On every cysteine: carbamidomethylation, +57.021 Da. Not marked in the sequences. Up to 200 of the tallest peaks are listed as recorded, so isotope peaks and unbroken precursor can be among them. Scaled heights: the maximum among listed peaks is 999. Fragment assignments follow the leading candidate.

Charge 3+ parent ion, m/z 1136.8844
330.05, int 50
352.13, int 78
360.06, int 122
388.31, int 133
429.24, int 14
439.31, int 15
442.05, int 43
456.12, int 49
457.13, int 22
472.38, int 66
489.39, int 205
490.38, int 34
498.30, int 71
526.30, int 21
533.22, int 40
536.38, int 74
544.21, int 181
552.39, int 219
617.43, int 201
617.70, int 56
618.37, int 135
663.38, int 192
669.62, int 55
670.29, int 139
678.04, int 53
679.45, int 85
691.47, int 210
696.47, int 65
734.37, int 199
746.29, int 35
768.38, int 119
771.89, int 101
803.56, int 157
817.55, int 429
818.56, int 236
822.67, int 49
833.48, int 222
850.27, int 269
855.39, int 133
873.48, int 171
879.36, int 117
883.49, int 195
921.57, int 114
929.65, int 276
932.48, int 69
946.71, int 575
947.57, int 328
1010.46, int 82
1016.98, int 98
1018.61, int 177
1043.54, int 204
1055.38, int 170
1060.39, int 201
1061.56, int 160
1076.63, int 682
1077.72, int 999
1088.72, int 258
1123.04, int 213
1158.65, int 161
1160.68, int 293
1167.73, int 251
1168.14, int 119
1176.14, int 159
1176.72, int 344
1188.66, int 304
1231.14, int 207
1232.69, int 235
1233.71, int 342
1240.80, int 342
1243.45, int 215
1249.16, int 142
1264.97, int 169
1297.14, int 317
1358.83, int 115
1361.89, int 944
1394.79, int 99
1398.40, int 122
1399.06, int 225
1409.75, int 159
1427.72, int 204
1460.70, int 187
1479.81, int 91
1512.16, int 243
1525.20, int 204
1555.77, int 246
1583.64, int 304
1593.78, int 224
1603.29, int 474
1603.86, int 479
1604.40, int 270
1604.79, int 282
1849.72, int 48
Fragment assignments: 388.31 [y4], 489.39 [y5 +T], 946.71 [y9], 1077.72 [y10 +M], 1176.72 [y11 +V], 1233.71 [y12 +G], 617.43 [y12++], 1361.89 [y13 +Q], 1525.20 [y27++], 803.56 [b7], 1088.72 [b18++], 1603.29 [b28++], 472.38 [y5-NH3], 929.65 [y9-NH3], 1158.65 [y11-H2O], 1460.70 [b25++ or b12-H2O], 490.38 [y5 iso1], 947.57 [y9 iso1]
Rank 1: MDIQTVDQQYQQLQQEAQGVMQSLQ[Deamidated]TLAGK
Est. probability: 35%
Also possible: MDIQTVDQQYQQLQQEAQGVMQ[Deamidated]SLQTLAGK (prob. 30%); MDIQTVDQ[Deamidated]QYQQLQQEAQGVMQSLQTLAGK (prob. 15%)
Localization is not certain.
Measured neutral mass: 3407.631 Da

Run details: Sample origin: Acidithiobacillus caldus. Cells pelleted, proteins acetone-precipitated, urea/thiourea dissolved, reduced, alkylated, digested with LysC and trypsin, STAGE-tip cleanup; nanoUPLC HSS T3 C18, 180 min gradient, LTQ Orbitrap Elite positive mode, CID ion-trap MS/MS. Sample details: material: planktonic cells. Proteolysis: trypsin. Source instrument: LTQ Orbitrap Elite. Fragments were measured at unit resolution, so match them within 0.5 m/z.